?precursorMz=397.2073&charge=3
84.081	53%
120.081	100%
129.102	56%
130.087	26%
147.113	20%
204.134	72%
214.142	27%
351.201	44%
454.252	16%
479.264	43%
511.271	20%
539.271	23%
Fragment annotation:
m/z 84.081: imm(K-NH3)
m/z 120.081: imm(F)
m/z 129.102: y1-H2O
m/z 130.087: y1-NH3
m/z 147.113: y1
m/z 204.134: y2
m/z 351.201: y3
m/z 479.264: y5
m/z 539.271: b7
Hits:
- GRGPGGGTAGAFGK: 90%
Mods: none
Precursor error: +0.1 ppm
Bonds covered: 5 of 13
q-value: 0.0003
Measured neutral mass: 1188.600 Da

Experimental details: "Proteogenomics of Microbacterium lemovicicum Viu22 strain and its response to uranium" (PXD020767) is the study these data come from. Source organism: Microbacterium sp. LEw-1055. Conditions of this sample: strain: Viu22. Digestion enzyme: trypsin. These spectra were measured on Q Exactive HF.